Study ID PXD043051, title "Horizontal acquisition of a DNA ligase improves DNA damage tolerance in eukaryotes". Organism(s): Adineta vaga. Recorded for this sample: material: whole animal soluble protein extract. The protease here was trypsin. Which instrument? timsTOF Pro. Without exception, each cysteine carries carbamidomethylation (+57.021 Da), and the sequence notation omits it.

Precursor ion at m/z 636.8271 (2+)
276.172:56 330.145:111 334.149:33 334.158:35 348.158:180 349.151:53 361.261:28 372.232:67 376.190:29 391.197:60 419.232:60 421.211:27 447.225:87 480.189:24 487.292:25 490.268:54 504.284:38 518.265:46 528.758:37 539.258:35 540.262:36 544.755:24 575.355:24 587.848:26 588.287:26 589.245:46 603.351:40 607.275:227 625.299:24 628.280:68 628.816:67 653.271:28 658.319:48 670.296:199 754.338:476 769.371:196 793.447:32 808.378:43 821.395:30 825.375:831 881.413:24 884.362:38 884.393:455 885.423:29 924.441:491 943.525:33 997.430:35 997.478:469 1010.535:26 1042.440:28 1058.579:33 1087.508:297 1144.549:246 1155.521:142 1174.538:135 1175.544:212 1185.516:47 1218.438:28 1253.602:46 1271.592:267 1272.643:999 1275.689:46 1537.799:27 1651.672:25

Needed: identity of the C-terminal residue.
Arginine (R)

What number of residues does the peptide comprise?
The peptide has 10 residues.

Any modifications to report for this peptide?
None.

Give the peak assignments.
- b2, 276.17
- a3, 361.26
- b3-NH3, 372.23
- internal-FID, 376.19
- b4, 504.28
- y4, 539.26
- a5, 575.36
- b5, 603.35
- y5-NH3, 653.27
- y5, 670.30
- y6, 769.37
- y7, 884.39
- y8, 997.48
- y9, 1144.55
- p, 1272.64

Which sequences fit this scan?
KFIDVMNSYR (prob. 0.99)

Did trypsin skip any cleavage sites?
1 left uncut: after K1.